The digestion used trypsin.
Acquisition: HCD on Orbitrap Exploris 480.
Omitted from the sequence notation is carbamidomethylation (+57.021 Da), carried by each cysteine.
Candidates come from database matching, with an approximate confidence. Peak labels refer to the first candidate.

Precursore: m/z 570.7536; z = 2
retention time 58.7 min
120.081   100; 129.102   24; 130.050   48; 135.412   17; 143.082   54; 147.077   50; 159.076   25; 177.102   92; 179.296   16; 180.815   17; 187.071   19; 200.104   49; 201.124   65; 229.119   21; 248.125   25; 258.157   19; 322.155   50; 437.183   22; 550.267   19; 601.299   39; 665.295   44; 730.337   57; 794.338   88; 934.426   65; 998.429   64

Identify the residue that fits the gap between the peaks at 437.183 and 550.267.
Between the peaks lies a gap of 113.084, matching leucine or isoleucine (L/I), for which the residue mass is 113.084.

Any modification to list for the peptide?
Yes. Mods: oxidation on M9.

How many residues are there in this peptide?
10 residues.

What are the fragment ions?
322.155: y2 +M[Oxidation]R; 437.183: y3 +D; 550.267: y4 +I; 665.295: y5 +D; 794.338: y6 +E; 998.429: y8 +GF; 143.082: b2 +AA; 200.104: b3 +G; 258.157: y2-CH4SO; 601.299: y5-CH4SO; 730.337: y6-CH4SO; 934.426: y8-CH4SO; 201.124: int. DI-CO; 229.119: int. DI; 120.081: imm F

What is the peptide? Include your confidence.
AAGFEDIDM[Oxidation]R (prob. 99%)

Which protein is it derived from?
Nicotinamide N-methyltransferase (BV898_14991, A0A9X6N9Q7, Hypsibius exemplaris), residues 625 to 634.

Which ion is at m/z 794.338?
Ion: y6. m/z: 794.338. Corresponds to the last 6 residues (EDIDMR), charge 1+.

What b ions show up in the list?
b2 and b3.

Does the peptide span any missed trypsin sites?
No.